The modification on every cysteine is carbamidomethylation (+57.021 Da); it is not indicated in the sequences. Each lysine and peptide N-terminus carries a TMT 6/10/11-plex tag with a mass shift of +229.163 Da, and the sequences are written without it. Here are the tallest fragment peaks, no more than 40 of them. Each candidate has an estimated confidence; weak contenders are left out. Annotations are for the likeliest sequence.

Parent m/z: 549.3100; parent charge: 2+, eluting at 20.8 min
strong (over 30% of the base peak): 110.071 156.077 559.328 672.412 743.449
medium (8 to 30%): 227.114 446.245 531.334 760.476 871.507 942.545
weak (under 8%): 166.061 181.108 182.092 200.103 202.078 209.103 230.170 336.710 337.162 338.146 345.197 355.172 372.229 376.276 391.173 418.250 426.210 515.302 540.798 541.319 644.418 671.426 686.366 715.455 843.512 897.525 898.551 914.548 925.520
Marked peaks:
* 156.077 = y1
* 227.114 = y2
* 355.172 = y3
* 426.210 = y4
* 345.197 = b1
* 446.245 = b2
* 559.328 = b3
* 672.412 = b4
* 743.449 = b5
* 871.507 = b6
* 942.545 = b7
* 209.103 = y2-H2O
* 337.162 = y3-H2O
* 338.146 = y3-NH3
* 541.319 = b3-H2O
* 925.520 = b7-NH3
* 418.250 = a2
* 531.334 = a3
* 644.418 = a4
* 715.455 = a5
* 843.512 = a6
* 914.548 = a7
* 540.798 = prec-NH3++
* 200.103 = int(AQ)
* 110.071 = imm(H)
* 230.170 = whole tag
Putative IDs:
#1 DTLIAQAH	secure, 99%
Modifications: only the fixed ones; Elemental formula: C45[13C]4H81N12[15N]O15; Theoretical neutral mass: 1096.6080 Da; Intensity explained: 93%; Measured neutral mass: 1096.605 Da; Termini: one end was not made by the enzyme; Order taken from the database: none

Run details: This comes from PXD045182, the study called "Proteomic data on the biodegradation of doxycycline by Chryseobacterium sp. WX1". The sample was prepared from Chryseobacterium sp. P567. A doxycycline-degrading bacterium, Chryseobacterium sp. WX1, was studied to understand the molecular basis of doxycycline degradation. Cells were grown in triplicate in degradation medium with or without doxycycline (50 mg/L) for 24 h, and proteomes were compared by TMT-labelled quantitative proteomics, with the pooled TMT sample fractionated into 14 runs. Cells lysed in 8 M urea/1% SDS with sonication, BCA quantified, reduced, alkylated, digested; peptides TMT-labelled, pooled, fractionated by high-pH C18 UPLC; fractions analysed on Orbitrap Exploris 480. Conditions of this sample: strain: WX1; material: cells; time: 24 h; medium: doxycycline degradation medium. Protein cleavage by trypsin. Spectra were acquired by HCD fragmentation; the instrument was Orbitrap Exploris 480.